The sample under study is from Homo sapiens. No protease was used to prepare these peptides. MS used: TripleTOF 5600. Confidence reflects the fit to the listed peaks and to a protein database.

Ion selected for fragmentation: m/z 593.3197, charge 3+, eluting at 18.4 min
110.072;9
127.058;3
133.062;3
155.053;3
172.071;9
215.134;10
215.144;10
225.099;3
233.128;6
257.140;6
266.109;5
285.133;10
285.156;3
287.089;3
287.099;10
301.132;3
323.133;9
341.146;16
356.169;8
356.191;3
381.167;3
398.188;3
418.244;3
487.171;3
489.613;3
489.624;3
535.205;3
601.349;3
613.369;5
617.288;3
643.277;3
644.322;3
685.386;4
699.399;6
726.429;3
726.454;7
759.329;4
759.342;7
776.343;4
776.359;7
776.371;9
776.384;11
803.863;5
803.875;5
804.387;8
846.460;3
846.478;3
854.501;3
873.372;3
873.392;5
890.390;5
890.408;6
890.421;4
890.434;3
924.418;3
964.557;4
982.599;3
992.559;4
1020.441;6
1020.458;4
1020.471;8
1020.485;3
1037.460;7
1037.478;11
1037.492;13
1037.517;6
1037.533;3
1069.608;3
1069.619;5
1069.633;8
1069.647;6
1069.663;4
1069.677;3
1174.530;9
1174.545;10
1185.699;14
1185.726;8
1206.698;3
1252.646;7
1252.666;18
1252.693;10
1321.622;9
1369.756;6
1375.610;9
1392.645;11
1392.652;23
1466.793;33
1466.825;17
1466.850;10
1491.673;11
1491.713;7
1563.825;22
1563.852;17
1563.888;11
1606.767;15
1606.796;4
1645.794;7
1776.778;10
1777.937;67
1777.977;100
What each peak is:
m/z 613.369: y5
m/z 726.454: y6 +L
m/z 982.599: y8 +QK
m/z 1069.633: y9 +S
m/z 1206.698: y10 +H
m/z 1369.756: y11 +Y
m/z 685.386: y11++
m/z 1466.825: y12 +P
m/z 924.418: b8
m/z 1563.825: b13
m/z 110.072: immonium H
Assignment: [-17.0265]-QSLPYHSQKLRLEPV (prob. 0.90)
Modifications: cyclisation to pyroglutamate on the N-terminus; Calculated mass: 1776.9523 Da; Share of listed intensity explained: 10%; Bonds covered: 9 of 14; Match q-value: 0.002; Observed mass: 1776.937 Da